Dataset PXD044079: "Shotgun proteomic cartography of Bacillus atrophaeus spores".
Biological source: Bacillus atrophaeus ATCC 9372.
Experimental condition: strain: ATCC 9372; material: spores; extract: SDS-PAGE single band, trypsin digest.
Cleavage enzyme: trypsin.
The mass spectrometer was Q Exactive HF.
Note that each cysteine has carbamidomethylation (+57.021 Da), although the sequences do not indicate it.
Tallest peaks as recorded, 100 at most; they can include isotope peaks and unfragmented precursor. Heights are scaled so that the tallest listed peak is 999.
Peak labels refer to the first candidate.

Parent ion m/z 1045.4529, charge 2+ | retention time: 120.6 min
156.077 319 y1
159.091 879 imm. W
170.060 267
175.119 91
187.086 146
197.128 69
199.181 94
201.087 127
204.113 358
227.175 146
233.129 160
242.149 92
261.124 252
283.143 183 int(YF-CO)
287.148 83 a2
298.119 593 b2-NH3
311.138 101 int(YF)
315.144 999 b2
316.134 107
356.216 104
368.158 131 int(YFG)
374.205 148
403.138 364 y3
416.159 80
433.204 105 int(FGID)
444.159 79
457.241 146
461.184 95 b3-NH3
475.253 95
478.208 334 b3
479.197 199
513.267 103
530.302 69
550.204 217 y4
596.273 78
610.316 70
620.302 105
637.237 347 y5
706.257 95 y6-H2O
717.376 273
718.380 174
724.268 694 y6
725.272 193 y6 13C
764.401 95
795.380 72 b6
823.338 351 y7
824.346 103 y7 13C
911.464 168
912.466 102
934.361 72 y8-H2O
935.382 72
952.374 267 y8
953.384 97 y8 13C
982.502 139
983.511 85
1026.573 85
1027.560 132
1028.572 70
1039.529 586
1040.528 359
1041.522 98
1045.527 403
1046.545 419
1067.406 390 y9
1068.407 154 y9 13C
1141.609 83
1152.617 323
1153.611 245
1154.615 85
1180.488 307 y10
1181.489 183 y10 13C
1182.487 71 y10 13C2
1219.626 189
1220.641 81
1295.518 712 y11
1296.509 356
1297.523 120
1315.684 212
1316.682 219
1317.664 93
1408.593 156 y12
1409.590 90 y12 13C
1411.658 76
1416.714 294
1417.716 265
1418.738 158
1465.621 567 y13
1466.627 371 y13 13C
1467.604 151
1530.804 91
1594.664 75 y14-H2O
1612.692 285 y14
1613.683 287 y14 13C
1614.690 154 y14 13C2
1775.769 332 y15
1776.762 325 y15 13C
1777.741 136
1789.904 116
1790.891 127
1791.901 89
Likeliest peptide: WQYFGIDLDEVSSFSCH
Estimated confidence: near certain, 99%
Modifications: only the fixed ones
Calculated monoisotopic mass: 2088.8887 Da
Share of listed intensity explained: 53%
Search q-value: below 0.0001
From protein: Transporter (BATR1942_10315, A0ABM5LYM9)
Residues: 109-125
Taxon: Bacillus atrophaeus
Precursor neutral mass: 2088.891 Da
Order not shown by the fragments: W1-Q2, S15-C16
Probable co-eluting peptide: VAAEAAVTGDYQTALLAMTINPLVPSDTVAK (3+, m/z 1044.22): b3 242.149, b6 513.267, y7 717.376, y10 1026.573